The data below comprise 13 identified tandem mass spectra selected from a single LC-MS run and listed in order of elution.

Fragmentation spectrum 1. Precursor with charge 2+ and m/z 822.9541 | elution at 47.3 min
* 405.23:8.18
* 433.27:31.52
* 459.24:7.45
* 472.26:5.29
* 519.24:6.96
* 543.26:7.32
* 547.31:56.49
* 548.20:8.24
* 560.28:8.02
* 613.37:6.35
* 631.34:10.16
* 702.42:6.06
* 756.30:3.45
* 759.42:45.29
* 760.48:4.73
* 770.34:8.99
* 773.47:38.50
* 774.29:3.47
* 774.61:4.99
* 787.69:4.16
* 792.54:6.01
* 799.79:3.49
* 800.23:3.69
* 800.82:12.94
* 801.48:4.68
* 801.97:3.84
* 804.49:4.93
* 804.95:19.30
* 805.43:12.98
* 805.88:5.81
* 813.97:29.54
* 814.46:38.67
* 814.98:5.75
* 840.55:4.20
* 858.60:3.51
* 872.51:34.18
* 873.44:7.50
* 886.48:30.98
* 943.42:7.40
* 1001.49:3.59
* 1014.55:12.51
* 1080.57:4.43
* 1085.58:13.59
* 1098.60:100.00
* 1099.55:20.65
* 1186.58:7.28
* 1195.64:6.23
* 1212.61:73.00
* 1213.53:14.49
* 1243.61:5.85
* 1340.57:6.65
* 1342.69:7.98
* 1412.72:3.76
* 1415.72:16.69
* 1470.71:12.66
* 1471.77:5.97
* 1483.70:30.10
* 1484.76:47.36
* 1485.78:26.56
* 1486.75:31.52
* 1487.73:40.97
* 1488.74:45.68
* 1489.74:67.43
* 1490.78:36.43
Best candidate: (+304.21)-QNPEIGAATGVQR 0.99
Calculated mass: 1643.8916 Da; Explained intensity: 57%; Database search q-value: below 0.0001
Peak identities: 405.23 is a1, 433.27 is b1, 459.24 is y4, 519.24 is a2, 543.26 is y5-NH3, 547.31 is b2, 548.20 is b2 iso1, 560.28 is y5, 613.37 is y6-H2O, 631.34 is y6, 702.42 is y7, 756.30 is b4-NH3, 759.42 is y8, 760.48 is y8 iso1, 773.47 is b4, 774.29 is b4 iso1, 813.97 is precursor-H2O++, 858.60 is a5, 872.51 is y9, 873.44 is y9 iso1, 886.48 is b5, 943.42 is b6, 1001.49 is y10, 1014.55 is b7, 1080.57 is y11-H2O, 1085.58 is b8, 1098.60 is y11, 1099.55 is y11 iso1, 1186.58 is b9, 1195.64 is y12-NH3, 1212.61 is y12, 1213.53 is y12 iso1, 1243.61 is b10, 1342.69 is b11, 1470.71 is b12, 1471.77 is b12 iso1

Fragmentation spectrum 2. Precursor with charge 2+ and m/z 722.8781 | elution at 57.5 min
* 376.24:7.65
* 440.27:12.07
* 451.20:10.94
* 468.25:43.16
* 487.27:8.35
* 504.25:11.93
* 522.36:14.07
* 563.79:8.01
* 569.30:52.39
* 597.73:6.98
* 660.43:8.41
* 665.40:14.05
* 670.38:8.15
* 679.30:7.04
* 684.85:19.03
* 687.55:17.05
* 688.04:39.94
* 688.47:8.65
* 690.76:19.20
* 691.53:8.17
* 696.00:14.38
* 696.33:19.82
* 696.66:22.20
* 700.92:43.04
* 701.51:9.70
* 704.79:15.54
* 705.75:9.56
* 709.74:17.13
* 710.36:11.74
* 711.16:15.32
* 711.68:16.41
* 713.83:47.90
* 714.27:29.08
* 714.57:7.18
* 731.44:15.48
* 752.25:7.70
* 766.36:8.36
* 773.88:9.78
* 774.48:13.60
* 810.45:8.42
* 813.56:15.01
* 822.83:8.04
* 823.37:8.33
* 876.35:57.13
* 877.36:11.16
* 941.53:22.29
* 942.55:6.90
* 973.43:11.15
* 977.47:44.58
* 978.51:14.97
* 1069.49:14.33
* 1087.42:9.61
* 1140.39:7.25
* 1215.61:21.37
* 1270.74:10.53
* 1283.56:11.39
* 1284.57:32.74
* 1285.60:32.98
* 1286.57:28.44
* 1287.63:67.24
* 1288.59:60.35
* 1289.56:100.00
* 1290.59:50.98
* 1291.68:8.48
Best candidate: (+304.21)-YTPFQQGSGR 0.99
Calculated mass: 1443.7431 Da; Explained intensity: 29%; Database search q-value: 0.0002
Peak identities: 376.24 is y4, 440.27 is a1, 468.25 is b1, 504.25 is y5, 569.30 is b2, 713.83 is precursor-H2O++, 714.57 is precursor-NH3++, 813.56 is b4, 876.35 is y8, 877.36 is y8 iso1, 941.53 is b5, 942.55 is b5 iso1, 977.47 is y9, 978.51 is y9 iso1, 1069.49 is b6, 1270.74 is b9

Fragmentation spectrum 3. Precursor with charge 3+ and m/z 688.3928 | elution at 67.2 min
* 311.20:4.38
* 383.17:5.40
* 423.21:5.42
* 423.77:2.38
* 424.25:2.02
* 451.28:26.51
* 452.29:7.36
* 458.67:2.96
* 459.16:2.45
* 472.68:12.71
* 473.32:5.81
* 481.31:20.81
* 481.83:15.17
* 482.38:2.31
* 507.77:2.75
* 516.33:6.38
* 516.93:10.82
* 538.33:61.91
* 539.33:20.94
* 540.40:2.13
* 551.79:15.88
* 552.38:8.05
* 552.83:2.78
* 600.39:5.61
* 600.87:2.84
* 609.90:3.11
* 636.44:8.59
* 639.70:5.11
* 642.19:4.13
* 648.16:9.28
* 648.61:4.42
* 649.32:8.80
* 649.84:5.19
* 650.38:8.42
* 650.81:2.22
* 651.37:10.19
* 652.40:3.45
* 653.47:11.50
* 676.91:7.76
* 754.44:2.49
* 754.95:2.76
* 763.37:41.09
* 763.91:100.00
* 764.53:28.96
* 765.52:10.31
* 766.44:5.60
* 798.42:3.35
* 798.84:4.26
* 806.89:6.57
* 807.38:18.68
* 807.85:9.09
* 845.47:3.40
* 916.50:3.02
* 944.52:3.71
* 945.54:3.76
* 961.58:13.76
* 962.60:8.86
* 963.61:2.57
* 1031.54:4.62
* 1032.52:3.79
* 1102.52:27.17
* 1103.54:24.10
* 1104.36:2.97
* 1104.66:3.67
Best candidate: (+304.21)-ADGTPVADAPVNLSK(+304.21) 0.99
Calculated mass: 2062.1556 Da; Explained intensity: 60%; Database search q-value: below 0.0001
Peak identities: 383.17 is y4++, 451.28 is y1, 452.29 is y1 iso1, 473.32 is b2-H2O, 481.31 is y6++, 516.93 is y7++, 538.33 is y2, 539.33 is y2 iso1, 551.79 is b9++, 600.39 is b10++, 609.90 is y9++, 649.84 is b11++, 651.37 is y3, 652.40 is y3 iso1, 763.91 is b13++, 807.38 is b14++, 845.47 is b6, 916.50 is b7, 944.52 is y6-NH3, 961.58 is y6, 962.60 is y6 iso1, 1031.54 is b8, 1102.52 is b9, 1103.54 is b9 iso1

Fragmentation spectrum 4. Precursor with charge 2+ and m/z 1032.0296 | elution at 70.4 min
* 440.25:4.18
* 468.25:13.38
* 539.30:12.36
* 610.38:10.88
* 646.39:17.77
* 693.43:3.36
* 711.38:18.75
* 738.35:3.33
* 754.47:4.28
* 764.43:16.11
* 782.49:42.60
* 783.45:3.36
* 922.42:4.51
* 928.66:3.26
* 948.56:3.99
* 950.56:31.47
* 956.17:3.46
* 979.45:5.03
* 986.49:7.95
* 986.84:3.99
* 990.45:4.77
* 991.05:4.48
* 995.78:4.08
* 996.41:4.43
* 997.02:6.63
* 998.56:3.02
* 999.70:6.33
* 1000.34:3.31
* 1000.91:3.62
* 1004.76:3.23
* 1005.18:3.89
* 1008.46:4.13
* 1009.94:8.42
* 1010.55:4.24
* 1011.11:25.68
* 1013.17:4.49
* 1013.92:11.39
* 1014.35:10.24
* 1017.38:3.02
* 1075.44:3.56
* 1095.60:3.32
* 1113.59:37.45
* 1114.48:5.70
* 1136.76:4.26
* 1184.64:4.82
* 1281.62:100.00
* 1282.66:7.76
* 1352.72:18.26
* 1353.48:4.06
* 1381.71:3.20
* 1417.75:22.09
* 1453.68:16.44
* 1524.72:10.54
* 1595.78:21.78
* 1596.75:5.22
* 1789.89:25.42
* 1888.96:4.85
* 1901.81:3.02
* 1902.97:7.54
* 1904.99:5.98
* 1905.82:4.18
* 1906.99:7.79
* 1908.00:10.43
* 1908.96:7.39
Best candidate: (+304.21)-YAATAPAPPSADWADVR 0.99
Calculated mass: 2062.0444 Da; Explained intensity: 69%; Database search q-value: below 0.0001
Peak identities: 440.25 is a1, 468.25 is b1, 539.30 is b2, 610.38 is b3, 646.39 is y5, 693.43 is b4-H2O, 711.38 is b4, 754.47 is a5, 764.43 is b5-H2O, 782.49 is b5, 783.45 is b5 iso1, 950.56 is b7, 998.56 is y9-H2O, 1095.60 is y10-H2O, 1113.59 is y10, 1114.48 is y10 iso1, 1184.64 is y11, 1281.62 is y12, 1282.66 is y12 iso1, 1352.72 is y13, 1417.75 is b12, 1453.68 is y14, 1524.72 is y15, 1595.78 is y16, 1596.75 is y16 iso1, 1789.89 is b15, 1888.96 is b16

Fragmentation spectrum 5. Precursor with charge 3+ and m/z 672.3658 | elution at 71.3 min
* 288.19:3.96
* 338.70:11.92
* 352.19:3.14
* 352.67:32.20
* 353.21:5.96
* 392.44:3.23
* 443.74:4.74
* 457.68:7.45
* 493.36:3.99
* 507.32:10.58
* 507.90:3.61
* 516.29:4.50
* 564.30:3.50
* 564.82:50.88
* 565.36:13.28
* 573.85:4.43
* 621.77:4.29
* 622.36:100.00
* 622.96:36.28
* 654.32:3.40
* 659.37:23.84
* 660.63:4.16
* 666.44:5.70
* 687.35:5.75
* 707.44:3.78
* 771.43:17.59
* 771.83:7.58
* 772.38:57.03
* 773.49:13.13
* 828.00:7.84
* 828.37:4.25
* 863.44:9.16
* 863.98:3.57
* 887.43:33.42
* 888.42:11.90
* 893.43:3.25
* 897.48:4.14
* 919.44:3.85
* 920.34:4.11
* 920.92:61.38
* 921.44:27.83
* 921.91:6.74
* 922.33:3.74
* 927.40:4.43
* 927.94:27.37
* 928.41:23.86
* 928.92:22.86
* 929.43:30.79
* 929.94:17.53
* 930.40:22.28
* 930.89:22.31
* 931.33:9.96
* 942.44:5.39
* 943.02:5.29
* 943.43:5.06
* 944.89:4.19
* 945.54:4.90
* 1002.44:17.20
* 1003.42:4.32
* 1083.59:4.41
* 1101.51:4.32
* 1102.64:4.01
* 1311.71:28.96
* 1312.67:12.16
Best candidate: (+304.21)-RNEPLVDDIGQLADR 0.99
Calculated mass: 2014.0768 Da; Explained intensity: 56%; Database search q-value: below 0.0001
Peak identities: 288.19 is b2++, 352.67 is b3++, 507.32 is b6++, 564.82 is b7++, 622.36 is b8++, 659.37 is y6, 687.35 is b3-NH3, 707.44 is b10++, 771.43 is b11++, 772.38 is y7, 773.49 is y7 iso1, 828.00 is b12++, 863.44 is b13++, 887.43 is y8, 888.42 is y8 iso1, 897.48 is b5-NH3, 920.92 is b14++, 1002.44 is y9, 1003.42 is y9 iso1, 1101.51 is y10, 1311.71 is y12, 1312.67 is y12 iso1

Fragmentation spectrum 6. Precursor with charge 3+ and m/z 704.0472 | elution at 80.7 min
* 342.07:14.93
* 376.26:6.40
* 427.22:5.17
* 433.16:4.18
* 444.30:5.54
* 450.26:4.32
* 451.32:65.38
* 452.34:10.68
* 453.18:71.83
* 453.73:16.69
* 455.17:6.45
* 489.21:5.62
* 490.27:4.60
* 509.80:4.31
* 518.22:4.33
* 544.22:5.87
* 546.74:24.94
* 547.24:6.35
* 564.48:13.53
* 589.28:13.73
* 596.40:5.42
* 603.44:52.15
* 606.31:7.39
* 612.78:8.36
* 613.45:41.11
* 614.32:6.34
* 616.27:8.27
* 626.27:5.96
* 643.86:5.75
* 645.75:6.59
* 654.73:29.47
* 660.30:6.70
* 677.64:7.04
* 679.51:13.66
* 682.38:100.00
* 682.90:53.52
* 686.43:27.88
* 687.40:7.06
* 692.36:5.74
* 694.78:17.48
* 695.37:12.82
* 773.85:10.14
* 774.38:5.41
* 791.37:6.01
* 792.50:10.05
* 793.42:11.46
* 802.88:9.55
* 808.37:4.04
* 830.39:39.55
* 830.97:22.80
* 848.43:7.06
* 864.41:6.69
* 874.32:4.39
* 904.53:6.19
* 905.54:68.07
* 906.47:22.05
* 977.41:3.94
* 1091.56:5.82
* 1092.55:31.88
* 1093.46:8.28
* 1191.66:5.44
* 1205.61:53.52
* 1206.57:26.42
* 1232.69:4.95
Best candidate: (+304.21)-QAASWEDLPEDIK(+304.21) 0.99
Calculated mass: 2109.1239 Da; Explained intensity: 49%; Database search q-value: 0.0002
Peak identities: 451.32 is y1, 452.34 is y1 iso1, 453.18 is y5++, 489.21 is b6++, 509.80 is y6++, 546.74 is b7++, 564.48 is y2, 603.44 is b8++, 679.51 is y3, 773.85 is b11++, 808.37 is y4, 830.39 is b12++, 848.43 is b5, 905.54 is y5, 906.47 is y5 iso1, 977.41 is b6, 1092.55 is b7, 1093.46 is b7 iso1, 1205.61 is b8, 1206.57 is b8 iso1

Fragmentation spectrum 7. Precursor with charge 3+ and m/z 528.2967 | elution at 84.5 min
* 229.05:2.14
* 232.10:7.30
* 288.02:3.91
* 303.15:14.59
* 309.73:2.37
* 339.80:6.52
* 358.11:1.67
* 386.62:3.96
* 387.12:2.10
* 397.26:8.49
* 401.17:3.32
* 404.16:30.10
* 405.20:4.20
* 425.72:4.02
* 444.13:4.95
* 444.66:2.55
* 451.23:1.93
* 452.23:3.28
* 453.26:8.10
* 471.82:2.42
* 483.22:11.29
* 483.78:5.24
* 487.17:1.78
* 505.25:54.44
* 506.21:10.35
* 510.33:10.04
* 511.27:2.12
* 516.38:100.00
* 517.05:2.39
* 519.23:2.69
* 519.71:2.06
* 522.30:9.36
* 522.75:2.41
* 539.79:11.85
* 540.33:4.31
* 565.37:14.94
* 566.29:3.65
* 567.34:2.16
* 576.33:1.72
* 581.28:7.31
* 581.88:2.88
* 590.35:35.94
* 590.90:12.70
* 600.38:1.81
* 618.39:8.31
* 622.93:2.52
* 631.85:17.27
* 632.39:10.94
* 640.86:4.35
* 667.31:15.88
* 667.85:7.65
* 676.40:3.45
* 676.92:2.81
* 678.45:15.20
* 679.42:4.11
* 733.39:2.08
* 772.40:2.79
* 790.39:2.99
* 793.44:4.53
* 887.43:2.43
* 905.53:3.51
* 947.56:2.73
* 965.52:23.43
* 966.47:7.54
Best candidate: (+304.21)-FLLDGDLTTAGR 0.99
Calculated mass: 1581.8687 Da; Explained intensity: 60%; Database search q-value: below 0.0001
Peak identities: 232.10 is y2, 303.15 is y3, 309.73 is y6++, 397.26 is b4++, 404.16 is y4, 405.20 is y4 iso1, 452.23 is b1, 453.26 is y9++, 483.22 is b6++, 505.25 is y5, 506.21 is y5 iso1, 522.30 is precursor-H2O+++, 539.79 is b7++, 565.37 is b2, 590.35 is b8++, 618.39 is y6, 631.85 is b9-H2O++, 640.86 is b9++, 667.31 is b10-H2O++, 676.40 is b10++, 678.45 is b3, 679.42 is b3 iso1, 733.39 is y7, 772.40 is y8-H2O, 790.39 is y8, 793.44 is b4, 887.43 is y9-H2O, 905.53 is y9, 965.52 is b6, 966.47 is b6 iso1

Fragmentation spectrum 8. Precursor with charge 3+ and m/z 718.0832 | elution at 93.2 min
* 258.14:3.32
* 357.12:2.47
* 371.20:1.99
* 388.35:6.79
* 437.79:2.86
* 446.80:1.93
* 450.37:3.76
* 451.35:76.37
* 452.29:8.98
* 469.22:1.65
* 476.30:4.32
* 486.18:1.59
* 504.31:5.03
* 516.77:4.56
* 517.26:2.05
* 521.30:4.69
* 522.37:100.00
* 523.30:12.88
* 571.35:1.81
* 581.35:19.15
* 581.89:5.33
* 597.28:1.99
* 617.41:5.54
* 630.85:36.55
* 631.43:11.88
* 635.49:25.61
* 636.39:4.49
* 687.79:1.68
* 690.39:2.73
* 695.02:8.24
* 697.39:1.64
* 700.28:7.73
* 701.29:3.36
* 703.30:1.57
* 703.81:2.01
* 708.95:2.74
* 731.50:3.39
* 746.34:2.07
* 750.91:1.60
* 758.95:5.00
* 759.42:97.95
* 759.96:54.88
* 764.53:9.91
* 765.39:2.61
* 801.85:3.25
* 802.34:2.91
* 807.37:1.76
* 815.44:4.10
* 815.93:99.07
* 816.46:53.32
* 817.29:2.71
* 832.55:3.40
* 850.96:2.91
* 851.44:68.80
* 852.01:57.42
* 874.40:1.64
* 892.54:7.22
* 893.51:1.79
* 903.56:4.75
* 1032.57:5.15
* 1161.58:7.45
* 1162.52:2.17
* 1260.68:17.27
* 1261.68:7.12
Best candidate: (+304.21)-VLDVTAEEVQEIAK(+304.21) 0.99
Calculated mass: 2151.2284 Da; Explained intensity: 70%; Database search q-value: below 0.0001
Peak identities: 451.35 is y1, 452.29 is y1 iso1, 504.31 is y2-H2O, 516.77 is b7++, 522.37 is y2, 523.30 is y2 iso1, 581.35 is b8++, 617.41 is y3-H2O, 630.85 is b9++, 635.49 is y3, 636.39 is y3 iso1, 695.02 is b10++, 731.50 is b4, 759.42 is b11++, 764.53 is y4, 765.39 is y4 iso1, 815.93 is b12++, 832.55 is b5, 851.44 is b13++, 892.54 is y5, 893.51 is y5 iso1, 903.56 is b6, 1032.57 is b7, 1161.58 is b8, 1162.52 is b8 iso1, 1260.68 is b9, 1261.68 is b9 iso1

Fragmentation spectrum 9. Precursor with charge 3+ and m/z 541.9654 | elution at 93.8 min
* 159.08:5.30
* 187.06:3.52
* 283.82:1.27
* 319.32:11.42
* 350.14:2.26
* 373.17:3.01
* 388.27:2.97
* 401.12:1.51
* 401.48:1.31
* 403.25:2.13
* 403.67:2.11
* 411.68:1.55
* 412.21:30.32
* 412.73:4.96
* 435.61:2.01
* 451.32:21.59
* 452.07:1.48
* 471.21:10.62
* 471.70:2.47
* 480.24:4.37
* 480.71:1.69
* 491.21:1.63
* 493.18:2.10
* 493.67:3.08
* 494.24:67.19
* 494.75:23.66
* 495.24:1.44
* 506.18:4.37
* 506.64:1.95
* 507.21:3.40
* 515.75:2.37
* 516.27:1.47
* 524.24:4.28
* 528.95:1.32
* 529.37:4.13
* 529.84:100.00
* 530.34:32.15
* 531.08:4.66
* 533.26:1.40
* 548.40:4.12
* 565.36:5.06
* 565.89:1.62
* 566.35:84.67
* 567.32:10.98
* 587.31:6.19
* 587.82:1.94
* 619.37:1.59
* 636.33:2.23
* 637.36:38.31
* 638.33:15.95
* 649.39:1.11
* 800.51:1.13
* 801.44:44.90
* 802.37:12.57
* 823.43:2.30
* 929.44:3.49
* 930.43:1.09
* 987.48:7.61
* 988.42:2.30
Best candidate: (+304.21)-WFYWADK(+304.21) 0.99
Calculated mass: 1622.8742 Da; Explained intensity: 64%; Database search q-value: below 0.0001
Peak identities: 159.08 is imm(W), 319.32 is y3++, 403.25 is y4-H2O++, 412.21 is y4++, 451.32 is y1, 493.67 is y5++, 494.75 is b4++, 529.84 is b5++, 548.40 is y2-H2O, 566.35 is y2, 587.31 is b6++, 637.36 is y3, 801.44 is b3, 802.37 is b3 iso1, 823.43 is y4, 987.48 is b4, 988.42 is b4 iso1

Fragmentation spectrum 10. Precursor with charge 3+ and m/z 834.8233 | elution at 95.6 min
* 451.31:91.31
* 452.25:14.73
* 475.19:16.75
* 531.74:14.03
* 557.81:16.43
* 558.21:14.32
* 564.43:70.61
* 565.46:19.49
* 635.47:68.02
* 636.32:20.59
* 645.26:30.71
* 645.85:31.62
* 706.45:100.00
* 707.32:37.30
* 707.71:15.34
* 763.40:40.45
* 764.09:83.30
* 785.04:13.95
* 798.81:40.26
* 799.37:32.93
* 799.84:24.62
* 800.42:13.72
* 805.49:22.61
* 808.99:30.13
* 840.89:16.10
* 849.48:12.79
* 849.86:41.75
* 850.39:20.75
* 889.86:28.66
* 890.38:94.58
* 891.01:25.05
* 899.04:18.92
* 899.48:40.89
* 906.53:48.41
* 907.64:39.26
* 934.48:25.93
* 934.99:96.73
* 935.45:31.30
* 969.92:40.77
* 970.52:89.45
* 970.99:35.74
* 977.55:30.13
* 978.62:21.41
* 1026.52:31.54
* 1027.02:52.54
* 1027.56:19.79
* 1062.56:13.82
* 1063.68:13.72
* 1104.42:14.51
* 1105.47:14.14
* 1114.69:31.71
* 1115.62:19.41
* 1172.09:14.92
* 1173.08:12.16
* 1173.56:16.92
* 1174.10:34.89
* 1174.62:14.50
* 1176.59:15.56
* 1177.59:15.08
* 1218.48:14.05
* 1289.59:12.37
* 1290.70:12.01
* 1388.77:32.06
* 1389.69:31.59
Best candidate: (+304.21)-SLGSDNAINIVHATVAALK(+304.21) 0.99
Calculated mass: 2501.4463 Da; Explained intensity: 56%; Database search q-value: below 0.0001
Peak identities: 451.31 is y1, 452.25 is y1 iso1, 557.81 is y8++, 564.43 is y2, 565.46 is y2 iso1, 635.47 is y3, 636.32 is y3 iso1, 645.85 is b10++, 706.45 is y4, 707.32 is y4 iso1, 763.40 is b12++, 798.81 is b13++, 805.49 is y5, 849.86 is b14++, 899.48 is b15++, 906.53 is y6, 934.99 is b16++, 970.52 is b17++, 977.55 is y7, 978.62 is y7 iso1, 1027.02 is b18++, 1062.56 is b8, 1114.69 is y8, 1115.62 is y8 iso1, 1176.59 is b9, 1289.59 is b10, 1290.70 is b10 iso1, 1388.77 is b11, 1389.69 is b11 iso1

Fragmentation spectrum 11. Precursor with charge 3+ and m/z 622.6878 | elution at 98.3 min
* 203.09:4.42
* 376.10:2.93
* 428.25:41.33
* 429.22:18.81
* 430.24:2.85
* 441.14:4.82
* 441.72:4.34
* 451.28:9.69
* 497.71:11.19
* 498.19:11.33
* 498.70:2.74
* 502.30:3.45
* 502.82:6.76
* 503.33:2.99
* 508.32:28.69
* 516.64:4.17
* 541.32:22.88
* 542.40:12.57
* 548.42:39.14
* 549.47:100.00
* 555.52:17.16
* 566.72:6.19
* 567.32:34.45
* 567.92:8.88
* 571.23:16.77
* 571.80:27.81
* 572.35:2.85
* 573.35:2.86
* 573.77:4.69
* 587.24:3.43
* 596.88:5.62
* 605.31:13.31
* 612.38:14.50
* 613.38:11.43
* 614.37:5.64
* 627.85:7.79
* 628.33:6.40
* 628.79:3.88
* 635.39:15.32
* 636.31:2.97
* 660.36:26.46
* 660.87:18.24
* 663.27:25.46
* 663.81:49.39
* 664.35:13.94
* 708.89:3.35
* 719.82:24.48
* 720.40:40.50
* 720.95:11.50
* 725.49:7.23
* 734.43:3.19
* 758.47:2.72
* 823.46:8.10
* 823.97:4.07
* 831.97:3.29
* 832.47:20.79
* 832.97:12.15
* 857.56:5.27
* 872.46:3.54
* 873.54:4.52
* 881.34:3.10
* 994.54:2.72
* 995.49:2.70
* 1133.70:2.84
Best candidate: (+304.21)-GGSM(+15.99)IDLFLAIPGVR 0.90
Calculated mass: 1865.0405 Da; Explained intensity: 28%; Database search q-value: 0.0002
Peak identities: 428.25 is y4, 498.19 is b7++, 541.32 is y5, 571.23 is b8++, 612.38 is y6, 627.85 is b9++, 635.39 is b4-H2O, 636.31 is b4-H2O iso1, 663.81 is b10++, 720.40 is b11++, 725.49 is y7, 872.46 is y8, 881.34 is b6, 994.54 is b7

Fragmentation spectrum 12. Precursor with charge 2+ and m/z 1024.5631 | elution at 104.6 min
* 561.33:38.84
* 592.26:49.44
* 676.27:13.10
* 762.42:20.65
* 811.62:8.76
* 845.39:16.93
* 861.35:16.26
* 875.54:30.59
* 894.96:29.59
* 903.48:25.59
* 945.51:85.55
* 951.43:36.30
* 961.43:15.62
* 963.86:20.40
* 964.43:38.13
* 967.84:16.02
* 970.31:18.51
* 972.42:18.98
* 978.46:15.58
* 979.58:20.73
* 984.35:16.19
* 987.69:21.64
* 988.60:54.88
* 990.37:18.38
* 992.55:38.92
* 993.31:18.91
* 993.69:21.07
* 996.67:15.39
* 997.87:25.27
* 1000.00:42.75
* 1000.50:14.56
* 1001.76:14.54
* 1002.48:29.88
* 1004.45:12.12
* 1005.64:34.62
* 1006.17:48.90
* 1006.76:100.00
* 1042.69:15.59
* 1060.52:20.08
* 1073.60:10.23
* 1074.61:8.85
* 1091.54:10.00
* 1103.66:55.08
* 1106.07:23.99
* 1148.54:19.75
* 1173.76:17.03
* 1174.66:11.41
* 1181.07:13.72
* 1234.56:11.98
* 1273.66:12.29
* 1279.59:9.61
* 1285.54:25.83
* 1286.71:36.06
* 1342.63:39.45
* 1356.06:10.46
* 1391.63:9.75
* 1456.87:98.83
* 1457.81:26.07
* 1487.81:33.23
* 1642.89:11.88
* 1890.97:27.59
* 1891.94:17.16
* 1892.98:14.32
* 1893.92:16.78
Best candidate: (+304.21)-TADGLIIDAVVDELGSR 0.99
Calculated mass: 2047.1122 Da; Explained intensity: 36%; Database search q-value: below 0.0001
Peak identities: 561.33 is y5, 592.26 is b3, 676.27 is y6, 762.42 is b5, 875.54 is b6, 945.51 is y9, 988.60 is b7, 1060.52 is y10, 1103.66 is b8, 1173.76 is y11, 1273.66 is b10, 1286.71 is y12, 1456.87 is y14, 1457.81 is y14 iso1, 1487.81 is b12, 1642.89 is y16

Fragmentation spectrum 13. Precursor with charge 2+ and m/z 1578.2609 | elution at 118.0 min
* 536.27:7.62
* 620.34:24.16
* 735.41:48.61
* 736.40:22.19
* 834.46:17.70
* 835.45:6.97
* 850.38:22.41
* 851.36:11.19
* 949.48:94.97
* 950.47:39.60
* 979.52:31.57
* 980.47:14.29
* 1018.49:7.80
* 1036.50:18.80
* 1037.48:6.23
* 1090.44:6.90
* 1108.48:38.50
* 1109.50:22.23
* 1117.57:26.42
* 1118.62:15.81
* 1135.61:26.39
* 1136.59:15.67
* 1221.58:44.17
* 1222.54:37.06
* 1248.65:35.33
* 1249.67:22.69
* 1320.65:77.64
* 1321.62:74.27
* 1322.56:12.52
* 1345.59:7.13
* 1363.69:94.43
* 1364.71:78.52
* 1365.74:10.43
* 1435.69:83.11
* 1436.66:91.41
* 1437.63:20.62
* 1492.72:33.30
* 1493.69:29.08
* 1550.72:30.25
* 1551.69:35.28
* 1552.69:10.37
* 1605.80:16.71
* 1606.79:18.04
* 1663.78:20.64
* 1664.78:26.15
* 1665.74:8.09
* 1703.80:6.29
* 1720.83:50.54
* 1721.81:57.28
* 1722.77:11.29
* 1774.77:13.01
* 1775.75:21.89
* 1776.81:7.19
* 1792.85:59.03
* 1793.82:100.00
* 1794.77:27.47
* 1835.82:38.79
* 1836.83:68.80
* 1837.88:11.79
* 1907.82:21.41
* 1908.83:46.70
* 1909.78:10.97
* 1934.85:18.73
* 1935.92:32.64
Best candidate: (+304.21)-LSDDVDSVLDEIDDVLEENAEDFVR 0.99
Calculated mass: 3154.5002 Da; Explained intensity: 82%; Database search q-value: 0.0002
Peak identities: 536.27 is y4, 620.34 is b3, 735.41 is b4, 736.40 is y6, 834.46 is b5, 835.45 is b5 iso1, 850.38 is y7, 851.36 is y7 iso1, 949.48 is b6, 950.47 is b6 iso1, 979.52 is y8, 980.47 is y8 iso1, 1018.49 is b7-H2O, 1036.50 is b7, 1037.48 is b7 iso1, 1090.44 is y9-H2O, 1108.48 is y9, 1109.50 is y9 iso1, 1117.57 is b8-H2O, 1118.62 is b8-H2O iso1, 1135.61 is b8, 1136.59 is b8 iso1, 1221.58 is y10, 1222.54 is y10 iso1, 1248.65 is b9, 1249.67 is b9 iso1, 1320.65 is y11, 1321.62 is y11 iso1, 1345.59 is b10-H2O, 1363.69 is b10, 1364.71 is b10 iso1, 1435.69 is y12, 1436.66 is y12 iso1, 1492.72 is b11, 1493.69 is b11 iso1, 1550.72 is y13, 1551.69 is y13 iso1, 1605.80 is b12, 1606.79 is b12 iso1, 1663.78 is y14, 1664.78 is y14 iso1, 1703.80 is b13-NH3, 1720.83 is b13, 1721.81 is b13 iso1, 1774.77 is y15-H2O, 1775.75 is y15-NH3, 1776.81 is y15-NH3 iso1, 1792.85 is y15, 1835.82 is b14, 1907.82 is y16, 1934.85 is b15

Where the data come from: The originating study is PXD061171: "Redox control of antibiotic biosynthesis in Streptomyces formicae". The sample derives from Streptomyces formicae. The protease used was trypsin. Which instrument and fragmentation? Orbitrap Eclipse and CID. The fragment scans are low resolution (about ±0.5 m/z).